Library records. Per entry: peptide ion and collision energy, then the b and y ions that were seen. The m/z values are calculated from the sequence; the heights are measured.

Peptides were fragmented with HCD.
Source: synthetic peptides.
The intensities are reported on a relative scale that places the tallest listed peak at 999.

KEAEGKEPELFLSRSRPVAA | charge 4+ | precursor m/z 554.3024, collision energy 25
<pre>
mz:161.092 ab:20 <y2>
mz:258.145 ab:30 <b2>
mz:322.174 ab:30 <b6++>
mz:386.695 ab:330 <b7++>
mz:422.243 ab:20 <y8++>
mz:435.222 ab:30 <b8++>
mz:458.225 ab:80 <b4>
mz:478.785 ab:60 <y9++>
mz:481.609 ab:869 <y13+++>
mz:499.743 ab:40 <b9++>
mz:515.246 ab:80 <b5>
mz:538.954 ab:10 <b14+++>
mz:552.320 ab:150 <y10++>
mz:556.285 ab:20 <b10++>
mz:567.321 ab:20 <y15+++>
mz:586.328 ab:230 <y16+++>
mz:600.346 ab:20 <y6>
mz:608.862 ab:170 <y11++>
mz:629.343 ab:40 <y17+++>
mz:643.341 ab:150 <b6>
mz:653.022 ab:370 <y18+++>
mz:673.383 ab:110 <y12++>
mz:696.036 ab:669 <y19+++>
mz:721.909 ab:999 <y13++>
mz:772.384 ab:110 <b7>
mz:786.431 ab:190 <y14++>
mz:878.989 ab:30 <y16++>
</pre>

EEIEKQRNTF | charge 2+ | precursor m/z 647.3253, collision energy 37
<pre>
mz:166.086 ab:80 <y1>
mz:259.092 ab:999 <b2>
mz:267.134 ab:70 <y2>
mz:372.177 ab:80 <b3>
mz:397.219 ab:130 <y6++>
mz:457.241 ab:30 <b7++>
mz:461.741 ab:90 <y7++>
mz:514.262 ab:40 <b8++>
mz:518.283 ab:160 <y8++>
mz:537.278 ab:280 <y4>
mz:564.786 ab:70 <b9++>
mz:582.804 ab:50 <y9++>
mz:629.314 ab:60 <b5>
mz:665.337 ab:619 <y5>
mz:793.432 ab:779 <y6>
mz:913.474 ab:10 <b7>
mz:922.474 ab:859 <y7>
mz:1027.517 ab:20 <b8>
mz:1035.558 ab:340 <y8>
mz:1164.601 ab:30 <y9>
</pre>

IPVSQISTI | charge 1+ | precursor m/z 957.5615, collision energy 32
<pre>
mz:211.144 ab:280 <b2>
mz:233.150 ab:40 <y2>
mz:310.213 ab:190 <b3>
mz:320.182 ab:30 <y3>
mz:397.245 ab:180 <b4>
mz:433.266 ab:20 <y4>
mz:525.303 ab:999 <b5>
mz:561.324 ab:20 <y5>
mz:638.387 ab:280 <b6>
mz:648.356 ab:20 <y6>
mz:725.419 ab:60 <b7>
mz:826.467 ab:40 <b8>
mz:844.477 ab:70 <y8>
</pre>

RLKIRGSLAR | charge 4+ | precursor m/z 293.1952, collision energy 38
<pre>
mz:175.119 ab:809 <y1>
mz:246.156 ab:999 <y2>
mz:270.192 ab:300 <b2>
mz:330.201 ab:130 <y6++>
mz:334.240 ab:30 <b5++>
mz:359.240 ab:80 <y3>
mz:362.751 ab:30 <b6++>
mz:386.743 ab:240 <y7++>
mz:398.287 ab:100 <b3>
mz:406.267 ab:10 <b7++>
mz:446.272 ab:40 <y4>
mz:450.791 ab:20 <y8++>
mz:503.294 ab:180 <y5>
mz:511.371 ab:20 <b4>
mz:724.494 ab:10 <b6>
</pre>

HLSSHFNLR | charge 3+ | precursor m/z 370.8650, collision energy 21
<pre>
mz:175.119 ab:53 <y1>
mz:251.150 ab:210 <b2>
mz:275.161 ab:53 <y4++>
mz:281.640 ab:526 <b5++>
mz:288.203 ab:53 <y2>
mz:343.690 ab:263 <y5++>
mz:355.174 ab:105 <b6++>
mz:387.206 ab:105 <y6++>
mz:402.246 ab:579 <y3>
mz:412.196 ab:105 <b7++>
mz:425.214 ab:158 <b4>
mz:430.722 ab:579 <y7++>
mz:487.264 ab:631 <y8++>
mz:549.314 ab:999 <y4>
mz:562.273 ab:210 <b5>
</pre>

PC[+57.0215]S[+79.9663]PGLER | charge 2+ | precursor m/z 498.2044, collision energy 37
<pre>
mz:175.119 ab:280 <y1>
mz:258.091 ab:210 <b2>
mz:286.164 ab:170 <y5++>
mz:304.162 ab:80 <y2>
mz:417.246 ab:120 <y3>
mz:425.089 ab:110 <b3>
mz:474.267 ab:240 <y4>
mz:571.320 ab:999 <y5>
mz:579.163 ab:20 <b5>
mz:738.318 ab:30 <y6>
mz:898.349 ab:40 <y7>
</pre>

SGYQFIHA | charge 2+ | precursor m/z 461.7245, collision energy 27
<pre>
mz:145.061 ab:320 <b2>
mz:227.114 ab:939 <y2>
mz:308.124 ab:280 <b3>
mz:308.166 ab:60 <y5++>
mz:340.198 ab:260 <y3>
mz:389.698 ab:490 <y6++>
mz:417.201 ab:50 <b7++>
mz:436.183 ab:90 <b4>
mz:487.266 ab:999 <y4>
mz:583.251 ab:50 <b5>
mz:615.325 ab:999 <y5>
mz:778.388 ab:470 <y6>
mz:835.410 ab:300 <y7>
</pre>

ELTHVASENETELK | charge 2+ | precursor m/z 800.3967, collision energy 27
<pre>
mz:147.113 ab:118 <y1>
mz:260.197 ab:176 <y2>
mz:481.241 ab:279 <b4>
mz:490.287 ab:88 <y4>
mz:580.309 ab:397 <b5>
mz:628.810 ab:500 <y11++>
mz:651.346 ab:147 <b6>
mz:679.333 ab:455 <y12++>
mz:733.373 ab:59 <y6>
mz:735.875 ab:73 <y13++>
mz:862.415 ab:59 <y7>
mz:949.447 ab:309 <y8>
mz:1020.484 ab:999 <y9>
mz:1119.553 ab:470 <y10>
mz:1256.612 ab:118 <y11>
mz:1340.596 ab:176 <b12>
mz:1453.681 ab:59 <b13>
</pre>